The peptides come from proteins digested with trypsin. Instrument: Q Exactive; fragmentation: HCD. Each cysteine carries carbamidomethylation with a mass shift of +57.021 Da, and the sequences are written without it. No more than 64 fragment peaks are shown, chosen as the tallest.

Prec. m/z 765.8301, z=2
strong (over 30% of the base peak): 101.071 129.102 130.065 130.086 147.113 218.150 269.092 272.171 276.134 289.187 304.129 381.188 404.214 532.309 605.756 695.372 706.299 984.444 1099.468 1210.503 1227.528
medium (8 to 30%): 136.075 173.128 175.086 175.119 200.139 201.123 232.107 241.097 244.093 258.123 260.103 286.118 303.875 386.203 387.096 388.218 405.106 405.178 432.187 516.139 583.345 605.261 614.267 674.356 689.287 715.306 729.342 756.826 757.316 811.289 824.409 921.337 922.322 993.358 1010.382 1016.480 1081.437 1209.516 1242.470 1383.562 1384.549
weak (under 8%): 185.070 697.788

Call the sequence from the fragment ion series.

The precursor appears at m/z 765.8301 with charge 2+; its neutral mass is 1529.646 Da.

The y ions, taken from the C-terminus, build up from water plus a proton (19.018):
y1 147.113: +128.095 = K
y2 218.150: +71.037 = A
y3 289.187: +71.037 = A
y4 404.214: +115.027 = D
y5 532.309: +128.095 = K
y6 695.372: +163.063 = Y
y7 824.409: +129.037 = E
y8 984.444: +160.035 = C(+57.02)
y9 1099.468: +115.024 = D
y10 1227.528: +128.060 = Q
The gap from the last y ion to the whole peptide (MH+) is 303.12, which corresponds to a gap (could be M(+15.99) + R, in either order)

We read the b series from the N-terminus, starting from a proton (1.007):
b2 304.129: +303.122 = a gap (could be M(+15.99) + R, in either order)
b3 432.187: +128.058 = Q
b ion 1242.470: +810.283 = an open gap
b ion 1384.549: +142.079 = tentatively A + A
Spacing between the final b ion and MH+ minus water: 128.09 = K

Result: {303.122}QDCEYKDAAK, incomplete where a mass is shown.

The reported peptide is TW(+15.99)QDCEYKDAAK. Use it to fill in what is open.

TW(+15.99) weighs 303.122, for the gap of 303.122.
Its calculated mass is 1529.646 Da, and the precursor gives 1529.646.

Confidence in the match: strong, 90%
Peak assignments: y1 147.113, y2 218.150, y3 289.187, y4 404.214, y5 532.309, y6 695.372, y7 824.409, y8 984.444, y9 1099.468, y10 1227.528, y10++ 614.267, y11++ 715.306, b2 304.129, b3 432.187, b9 1242.470, b11 1384.549, y1-H2O 129.102, y1-NH3 130.086, y2-H2O 200.139, y2-NH3 201.123, y4-H2O 386.203, y10-H2O 1209.516, y10-NH3 1210.503, y10-H2O++ 605.261, y10-NH3++ 605.756, y11-H2O++ 706.299, b2-H2O 286.118, a2 276.134, p-H2O++ 756.826, p-NH3++ 757.316, int(QD) 244.093, int(DCE-H2O) 387.096, int(DCE) 405.106, immonium Q 101.071, immonium Y 136.075